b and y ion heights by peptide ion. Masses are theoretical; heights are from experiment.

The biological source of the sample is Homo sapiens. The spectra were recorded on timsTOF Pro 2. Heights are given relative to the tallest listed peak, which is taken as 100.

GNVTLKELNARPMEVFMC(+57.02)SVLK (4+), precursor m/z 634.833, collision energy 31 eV
260.197 29 y2
271.140 20 b3
369.188 49 y6^2
372.188 4 b4
442.722 68 y7^2
446.297 33 y4
485.272 37 b5
598.841 32 b11^2
606.328 76 y5
647.367 44 b12^2
712.888 50 b13^2
737.368 88 y6
742.409 26 b7
777.409 100 b14^2
784.393 40 y13^2
826.943 66 b15^2
841.415 38 y14^2
855.493 8 b8
884.437 21 y7
897.957 45 y15^2
900.477 39 b16^2
962.478 51 y16^2
983.505 15 y8
1026.526 44 y17^2

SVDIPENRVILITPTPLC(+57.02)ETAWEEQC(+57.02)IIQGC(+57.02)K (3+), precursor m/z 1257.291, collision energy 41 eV
303.157 71 y5^2
364.165 63 y3
415.219 52 b4
605.308 45 y5
618.851 77 b11^2
675.393 69 b12^2
774.443 100 b14^2
824.967 85 b15^2
878.422 66 y7
1006.481 49 y8
1061.474 74 y17^2
1123.611 31 b10
1125.096 25 b20^2
1135.523 52 y9
1211.048 16 y20^2
1264.566 8 y10
1267.590 69 y21^2
1324.132 62 y22^2
1349.779 44 b12
1648.927 70 b15

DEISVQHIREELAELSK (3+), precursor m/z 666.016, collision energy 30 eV
245.077 50 b2
347.229 52 y3
358.161 49 b3
539.786 45 b9^2
547.309 84 y5
594.335 42 y10^2
660.393 11 y6
662.865 54 y11^2
668.828 58 b11^2
672.320 22 b6
726.894 40 y12^2
776.428 65 y13^2
809.379 34 b7
819.944 100 y14^2
825.410 90 b14^2
876.486 96 y15^2
881.952 52 b15^2
918.478 32 y8
922.463 28 b8
925.468 24 b16^2

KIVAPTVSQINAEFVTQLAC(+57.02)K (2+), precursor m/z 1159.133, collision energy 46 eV
307.143 100 y2
509.345 62 b5
796.493 51 b8
1037.635 54 b10
1166.587 51 y10
1280.630 33 y11
1521.773 29 y13

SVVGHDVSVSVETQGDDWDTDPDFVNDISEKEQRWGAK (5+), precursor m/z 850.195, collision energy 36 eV
440.730 57 b9^2
484.246 76 b10^2
533.780 58 b11^2
595.283 39 b6
598.301 100 b12^2
609.815 47 y10^2
648.825 52 b13^2
666.357 49 y11^2
694.352 54 b7
723.870 73 y12^2
741.365 46 b15^2
780.892 52 y13^2
781.384 31 b8
830.426 36 y14^2
856.392 59 b17^2
880.452 66 b9
903.960 37 y15^2
949.432 35 b18^2
967.484 49 b10
1006.945 34 b19^2
1010.000 53 y17^2
1066.553 43 b11
1067.514 64 y18^2
1118.037 56 y19^2
1175.551 6 y20^2
1195.595 27 b12
1268.591 34 y21^2
1296.643 43 b13
1326.104 43 y22^2

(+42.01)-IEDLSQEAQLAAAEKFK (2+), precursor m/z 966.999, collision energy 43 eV
422.276 46 y3
551.319 100 y4
622.356 28 y5
693.393 25 y6
764.430 31 y7
857.389 43 b7
877.514 64 y8
928.426 56 b8
1005.573 28 y9
1056.484 41 b9
1076.610 29 y10
1169.568 36 b10
1205.652 96 y11
1240.606 43 b11
1333.711 42 y12
1420.743 37 y13

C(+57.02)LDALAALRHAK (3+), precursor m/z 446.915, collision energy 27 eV
178.108 2 y3^2
274.122 19 b2
348.219 25 y6^2
355.209 13 y3
383.738 2 y7^2
460.186 16 b4
475.798 28 y9^2
492.768 28 b9^2
511.310 21 y4
533.312 100 y10^2
561.298 21 b10^2
589.854 16 y11^2
624.394 13 y5
695.431 13 y6
766.468 18 y7
879.552 14 y8
950.589 8 y9
1065.616 20 y10

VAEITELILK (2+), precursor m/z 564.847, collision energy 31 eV
260.197 20 y2
300.155 49 b3
373.281 18 y3
413.239 28 b4
486.365 48 y4
514.287 22 b5
615.408 24 y5
716.455 100 y6
756.414 18 b7
829.539 75 y7
869.498 37 b8
958.582 58 y8
1029.619 24 y9

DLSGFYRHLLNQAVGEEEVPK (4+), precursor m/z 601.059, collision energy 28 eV
244.166 26 y2
472.277 33 y4
545.277 21 b9^2
601.319 27 y5
601.819 45 b10^2
658.841 20 b11^2
722.870 100 b12^2
730.362 42 y6
758.389 40 b13^2
787.383 81 y7
807.923 37 b14^2
836.434 67 b15^2
886.452 15 y8
957.489 32 y9
976.464 20 b8
1089.548 30 b9

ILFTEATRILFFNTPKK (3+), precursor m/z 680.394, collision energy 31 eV
227.175 33 b2
372.261 17 y3
374.244 28 b3
466.764 41 b8^2
473.308 32 y4
475.292 34 b4
587.351 24 y5
604.334 55 b5
653.382 30 b11^2
675.371 39 b6
682.906 37 y11^2
718.425 30 y12^2
734.420 31 y6
782.946 14 y13^2
783.938 40 b13^2
833.470 79 y14^2
834.461 43 b14^2
881.488 16 y7
882.988 20 b15^2
907.004 100 y15^2
932.520 34 b8
963.546 64 y16^2
994.572 15 y8
1045.604 19 b9
1107.656 22 y9
1158.688 12 b10